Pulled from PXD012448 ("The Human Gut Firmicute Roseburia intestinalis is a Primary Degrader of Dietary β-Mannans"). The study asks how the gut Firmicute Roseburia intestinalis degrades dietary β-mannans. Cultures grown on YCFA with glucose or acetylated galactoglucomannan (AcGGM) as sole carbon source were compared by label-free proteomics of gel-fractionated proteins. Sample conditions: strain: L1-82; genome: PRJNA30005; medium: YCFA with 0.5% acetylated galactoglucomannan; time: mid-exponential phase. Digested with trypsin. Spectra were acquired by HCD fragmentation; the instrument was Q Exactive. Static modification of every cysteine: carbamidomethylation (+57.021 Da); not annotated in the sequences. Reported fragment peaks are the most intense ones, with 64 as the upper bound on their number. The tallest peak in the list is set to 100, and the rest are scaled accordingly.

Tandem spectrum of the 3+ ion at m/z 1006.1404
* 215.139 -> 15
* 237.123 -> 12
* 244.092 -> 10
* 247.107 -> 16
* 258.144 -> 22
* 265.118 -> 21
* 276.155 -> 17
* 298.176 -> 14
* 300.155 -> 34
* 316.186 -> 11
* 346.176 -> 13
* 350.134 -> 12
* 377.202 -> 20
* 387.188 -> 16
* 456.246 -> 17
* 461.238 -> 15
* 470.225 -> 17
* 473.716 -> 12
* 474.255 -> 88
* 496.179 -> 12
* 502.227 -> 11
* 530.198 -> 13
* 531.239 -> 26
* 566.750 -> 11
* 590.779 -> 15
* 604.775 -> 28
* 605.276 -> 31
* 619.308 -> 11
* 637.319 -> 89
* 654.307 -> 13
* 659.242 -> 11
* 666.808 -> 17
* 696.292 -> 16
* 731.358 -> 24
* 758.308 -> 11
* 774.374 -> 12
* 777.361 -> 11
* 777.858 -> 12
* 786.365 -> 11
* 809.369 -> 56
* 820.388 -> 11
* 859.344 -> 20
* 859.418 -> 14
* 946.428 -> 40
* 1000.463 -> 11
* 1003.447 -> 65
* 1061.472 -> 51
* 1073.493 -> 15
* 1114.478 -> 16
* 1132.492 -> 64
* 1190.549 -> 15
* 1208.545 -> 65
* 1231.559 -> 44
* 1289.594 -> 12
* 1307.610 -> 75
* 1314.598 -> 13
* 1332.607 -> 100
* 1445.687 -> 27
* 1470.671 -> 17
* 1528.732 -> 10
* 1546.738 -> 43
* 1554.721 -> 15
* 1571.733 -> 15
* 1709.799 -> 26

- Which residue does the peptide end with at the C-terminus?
  The residue is lysine (K).

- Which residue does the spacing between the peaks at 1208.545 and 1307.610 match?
  The gap equals 99.065 and corresponds to valine (V), which has a residue mass of 99.068.

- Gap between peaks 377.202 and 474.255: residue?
  The peaks are 97.053 apart, matching proline (P) with residue mass 97.053.

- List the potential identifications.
  1. ALDSTKDQSDFVYTITVEGHGDYPTEK (prob. 0.99)

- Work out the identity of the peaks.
  1332.607 y12+ | 637.319 y5+ | 474.255 y4+ | 1307.610 b12+ | 1003.447 y9+ | 1208.545 b11+ | 1132.492 y10+ | 809.369 y7+ | 1061.472 b10+ | 1231.559 y11+ | 1546.738 y14+ | 946.428 y8+ | 300.155 b3+ | 605.276 b11++ 13C | 604.775 b11++ | 1445.687 y13+ | 531.239 b10++ | 1709.799 y15+ | 731.358 b7+ | 258.144 y2-H2O+ | 265.118 int. YT | 377.202 y3+ | 470.225 b5-H2O+ | 276.155 y2+ | 1470.671 b13+ | 456.246 y4-H2O+ | 666.808 y12++ | 1114.478 y10-H2O+ | 387.188 b4+ | 247.107 int. YT-H2O | 215.139 int. TI | 1190.549 b22++ | 1571.733 b14+ | 298.176 int. TIT-H2O | 859.418 b8+ | 654.307 b12++ | 1314.598 y12-H2O+ | 350.134 int. SDF | 777.858 b14-NH3++ | 1289.594 b12-H2O+ | 473.716 y8++ | 237.123 int. YT-CO | 619.308 y5-H2O+ | 502.227 y9++ | 777.361 b14-H2O++ | 786.365 b14++ | 566.750 y10++ | 1000.463 precursor-NH3+++ | 316.186 int. TIT | 244.092 int. DQ | 1528.732 y14-H2O+

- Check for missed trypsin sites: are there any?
  It contains 1, located after K6.

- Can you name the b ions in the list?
  b3, b4, b7, b8, b10, b11, b12, b13, b14 and b22.